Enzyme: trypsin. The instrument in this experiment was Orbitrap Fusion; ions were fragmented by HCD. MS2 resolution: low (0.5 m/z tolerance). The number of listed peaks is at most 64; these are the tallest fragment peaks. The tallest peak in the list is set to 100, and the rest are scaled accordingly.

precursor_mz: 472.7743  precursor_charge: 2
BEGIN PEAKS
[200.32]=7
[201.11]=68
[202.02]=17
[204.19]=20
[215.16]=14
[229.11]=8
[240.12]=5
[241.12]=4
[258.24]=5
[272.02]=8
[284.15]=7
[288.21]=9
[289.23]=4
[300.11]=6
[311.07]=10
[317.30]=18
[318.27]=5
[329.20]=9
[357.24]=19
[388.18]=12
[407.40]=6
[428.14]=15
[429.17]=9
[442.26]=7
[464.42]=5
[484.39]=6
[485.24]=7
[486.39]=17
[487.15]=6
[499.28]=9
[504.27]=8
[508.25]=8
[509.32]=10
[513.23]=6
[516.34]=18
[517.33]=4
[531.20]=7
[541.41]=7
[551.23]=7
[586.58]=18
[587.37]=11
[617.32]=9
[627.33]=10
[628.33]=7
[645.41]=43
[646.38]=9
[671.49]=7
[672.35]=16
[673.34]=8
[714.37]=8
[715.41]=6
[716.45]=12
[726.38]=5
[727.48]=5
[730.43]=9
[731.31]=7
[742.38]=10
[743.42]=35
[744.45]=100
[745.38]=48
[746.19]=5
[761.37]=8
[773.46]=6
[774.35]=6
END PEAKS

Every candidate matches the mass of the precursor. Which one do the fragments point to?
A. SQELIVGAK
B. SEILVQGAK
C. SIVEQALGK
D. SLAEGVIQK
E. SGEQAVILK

C, which is SIVEQALGK.

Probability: 99%
Fragment annotation: y7 (744.45), b2 (201.11), y7 iso1 (745.38), y6 (645.41), y2 (204.19), y3 (317.30), y5 (516.34), y4 (388.18), y6-H2O (627.33), y5-NH3 (499.28), y6 iso1 (646.38), y7-H2O (726.38), y5 iso1 (517.33)